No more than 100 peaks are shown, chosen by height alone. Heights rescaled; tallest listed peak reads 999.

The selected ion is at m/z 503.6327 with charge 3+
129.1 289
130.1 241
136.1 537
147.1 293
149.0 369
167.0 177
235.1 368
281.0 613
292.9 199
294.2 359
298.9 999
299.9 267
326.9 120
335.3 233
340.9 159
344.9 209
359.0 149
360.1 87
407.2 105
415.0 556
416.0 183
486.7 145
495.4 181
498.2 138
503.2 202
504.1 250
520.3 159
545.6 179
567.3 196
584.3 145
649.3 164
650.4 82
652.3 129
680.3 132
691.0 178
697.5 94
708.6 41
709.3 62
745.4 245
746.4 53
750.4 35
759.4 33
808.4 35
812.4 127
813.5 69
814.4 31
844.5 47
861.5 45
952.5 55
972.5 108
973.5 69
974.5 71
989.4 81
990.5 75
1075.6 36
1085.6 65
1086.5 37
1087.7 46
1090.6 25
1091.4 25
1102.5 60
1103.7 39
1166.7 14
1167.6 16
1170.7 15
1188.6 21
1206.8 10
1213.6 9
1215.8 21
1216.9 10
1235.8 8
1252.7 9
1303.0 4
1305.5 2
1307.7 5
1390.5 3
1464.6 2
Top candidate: KDRIAIYELLFK
Estimated confidence: 99%
Precursor mass error: +0.0 ppm | Share of listed intensity explained: 36% | Cleavages seen: 8 of 11
Annotated peaks:
* 129.1 = y1-18
* 136.1 = immonium Y
* 147.1 = y1
* 292.9 = b5^2
* 294.2 = y2
* 407.2 = y3
* 486.7 = b8-17^2 or b8-18^2
* 495.4 = b8^2
* 520.3 = y4
* 567.3 = b5-17
* 584.3 = b5
* 649.3 = y5
* 650.4 = y5 iso1
* 691.0 = y11^2
* 697.5 = b6
* 812.4 = y6
* 813.5 = y6 iso1
* 972.5 = b8-17
* 973.5 = b8-17 iso1
* 989.4 = b8
* 1085.6 = b9-17
* 1086.5 = b9-17 iso1
* 1102.5 = b9
* 1103.7 = b9 iso1
* 1215.8 = b10
* 1216.9 = b10 iso1

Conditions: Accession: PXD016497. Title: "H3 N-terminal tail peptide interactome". Organism: Xenopus laevis. The sample: material: egg extract; extract: biotinylated H3.3 N-terminal tail peptide pull-down, streptavidin beads. The proteins were cleaved with trypsin. The fragmentation method was HCD, and the measurements were made on Orbitrap Fusion. Fragments were measured at unit resolution, so match them within 0.5 m/z.